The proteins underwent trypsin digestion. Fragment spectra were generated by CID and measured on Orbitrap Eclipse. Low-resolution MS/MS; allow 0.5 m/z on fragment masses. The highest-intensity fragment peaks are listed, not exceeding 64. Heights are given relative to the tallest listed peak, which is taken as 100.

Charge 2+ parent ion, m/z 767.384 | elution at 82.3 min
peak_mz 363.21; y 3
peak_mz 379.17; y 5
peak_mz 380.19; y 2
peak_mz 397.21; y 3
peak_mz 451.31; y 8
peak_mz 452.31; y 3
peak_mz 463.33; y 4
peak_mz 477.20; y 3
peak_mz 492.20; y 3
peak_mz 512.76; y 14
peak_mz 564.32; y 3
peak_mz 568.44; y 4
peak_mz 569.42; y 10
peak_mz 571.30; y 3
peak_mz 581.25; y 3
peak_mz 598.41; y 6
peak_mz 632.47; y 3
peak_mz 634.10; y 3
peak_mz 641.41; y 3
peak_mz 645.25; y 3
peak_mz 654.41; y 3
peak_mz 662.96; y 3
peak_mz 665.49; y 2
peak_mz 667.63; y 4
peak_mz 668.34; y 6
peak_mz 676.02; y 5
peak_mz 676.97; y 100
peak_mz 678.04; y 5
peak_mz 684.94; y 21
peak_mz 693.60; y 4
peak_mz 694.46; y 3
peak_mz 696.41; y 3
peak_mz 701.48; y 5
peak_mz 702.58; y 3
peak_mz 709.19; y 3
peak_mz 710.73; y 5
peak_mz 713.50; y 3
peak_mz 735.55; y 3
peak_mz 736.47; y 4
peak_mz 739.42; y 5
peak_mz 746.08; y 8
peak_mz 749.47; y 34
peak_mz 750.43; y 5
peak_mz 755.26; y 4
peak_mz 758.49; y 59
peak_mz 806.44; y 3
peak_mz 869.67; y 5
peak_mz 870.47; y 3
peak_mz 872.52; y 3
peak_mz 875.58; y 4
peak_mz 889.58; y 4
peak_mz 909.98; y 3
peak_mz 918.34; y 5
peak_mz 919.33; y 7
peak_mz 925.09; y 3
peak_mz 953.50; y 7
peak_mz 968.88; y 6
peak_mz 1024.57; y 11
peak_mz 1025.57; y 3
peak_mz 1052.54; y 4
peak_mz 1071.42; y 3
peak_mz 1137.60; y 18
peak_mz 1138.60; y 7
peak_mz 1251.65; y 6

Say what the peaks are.
397.21 = y3, 581.25 = y5, 1071.42 = y9, 463.33 = b2, 806.44 = b5, 953.50 = b6, 1024.57 = b7, 1137.60 = b8, 1251.65 = b9, 379.17 = y3-H2O, 492.20 = y4-H2O, 564.32 = y5-NH3, 758.49 = prec-H2O++, 1025.57 = b7 13C, 1138.60 = b8 13C

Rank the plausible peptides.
{"[+304.2071]-SAPMDFALNTY": 0.99}

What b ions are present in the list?
b2, b5, b6, b7, b8 and b9.

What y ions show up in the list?
y3, y5 and y9.

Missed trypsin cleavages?
None present.